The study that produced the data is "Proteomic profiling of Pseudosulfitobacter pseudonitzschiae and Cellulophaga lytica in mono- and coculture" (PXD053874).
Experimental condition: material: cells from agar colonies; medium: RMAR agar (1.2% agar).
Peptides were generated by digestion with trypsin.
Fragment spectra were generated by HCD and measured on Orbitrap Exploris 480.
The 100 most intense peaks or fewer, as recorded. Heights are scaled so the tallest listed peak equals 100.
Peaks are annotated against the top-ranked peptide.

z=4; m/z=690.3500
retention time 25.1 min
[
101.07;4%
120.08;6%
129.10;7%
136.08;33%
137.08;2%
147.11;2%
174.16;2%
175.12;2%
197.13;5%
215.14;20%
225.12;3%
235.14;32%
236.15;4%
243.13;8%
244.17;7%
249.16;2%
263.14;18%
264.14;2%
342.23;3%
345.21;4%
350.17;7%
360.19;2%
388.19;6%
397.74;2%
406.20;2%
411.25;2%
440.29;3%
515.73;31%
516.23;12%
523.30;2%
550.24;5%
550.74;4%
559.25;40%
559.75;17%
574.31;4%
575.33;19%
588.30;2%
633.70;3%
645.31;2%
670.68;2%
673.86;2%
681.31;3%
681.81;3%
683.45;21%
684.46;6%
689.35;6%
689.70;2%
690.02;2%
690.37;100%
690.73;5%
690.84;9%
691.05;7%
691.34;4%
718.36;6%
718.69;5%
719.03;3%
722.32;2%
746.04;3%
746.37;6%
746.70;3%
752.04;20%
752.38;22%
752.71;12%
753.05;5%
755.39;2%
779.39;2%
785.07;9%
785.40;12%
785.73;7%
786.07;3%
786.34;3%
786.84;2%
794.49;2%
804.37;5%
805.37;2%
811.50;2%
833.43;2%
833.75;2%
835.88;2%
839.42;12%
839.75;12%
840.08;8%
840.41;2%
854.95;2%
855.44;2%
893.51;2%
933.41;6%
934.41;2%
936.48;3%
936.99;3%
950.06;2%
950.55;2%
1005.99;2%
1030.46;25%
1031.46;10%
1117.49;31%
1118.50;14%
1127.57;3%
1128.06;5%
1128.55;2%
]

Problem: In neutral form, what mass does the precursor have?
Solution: The calculation (m/z − 1.00728) × 4 returns 2757.371 Da.

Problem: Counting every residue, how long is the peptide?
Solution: 24 amino acid residues.

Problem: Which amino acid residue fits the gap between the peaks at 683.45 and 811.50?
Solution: The observed gap, 128.05, agrees with the residue mass of glutamine (Q), 128.06.

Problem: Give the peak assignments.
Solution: Q immonium at 101.07, F immonium at 120.08, y(1)-H2O at 129.10, Y immonium at 136.08, Y immonium isotope at 137.08, y(1) at 147.11, a(2) at 215.14, b(2)-H2O at 225.12, b(2) at 243.13, y(2) at 244.17, y(6)^2+ at 342.23, y(3) at 345.21, b(3)-H2O at 388.19, y(7)-NH3^2+ at 397.74, b(3) at 406.20, internal PIKT at 440.29, y(9)^2+ at 523.30, b(5)-H2O at 588.30, y(12)^2+ at 673.86, y(6) at 683.45, y(6) isotope at 684.46, y(19)^3+ at 718.36, y(19)^3+ isotope at 718.69, y(19)^3+ 2nd isotope at 719.03, y(13)-H2O^2+ at 746.37, y(20)^3+ at 752.04, y(20)^3+ isotope at 752.38, y(20)^3+ 2nd isotope at 752.71, y(20)^3+ 3rd isotope at 753.05, y(13)^2+ at 755.39, y(21)^3+ at 785.07, y(21)^3+ isotope at 785.40, y(21)^3+ 2nd isotope at 785.73, y(21)^3+ 3rd isotope at 786.07, y(7) at 811.50, y(22)^3+ at 839.42, y(22)^3+ isotope at 839.75, y(22)^3+ 2nd isotope at 840.08, y(15)^2+ at 854.95, y(15)^2+ isotope at 855.44, y(16)^2+ at 936.48, y(16)^2+ isotope at 936.99, y(20)^2+ at 1127.57

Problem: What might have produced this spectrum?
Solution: ELYVTSGHYAKYGEDSFQPIKTPK (confidence 0.99)

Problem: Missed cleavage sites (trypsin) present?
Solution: The count is 2, after K11 and K21.

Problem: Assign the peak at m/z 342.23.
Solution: The peak at m/z 342.23 is the ion y(6)^2+, which here means the last 6 residues (PIKTPK), charge 2+.

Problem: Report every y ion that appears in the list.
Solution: y1, y2, y3, y6, y7, y9, y12, y13, y15, y16, y19, y20, y21 and y22.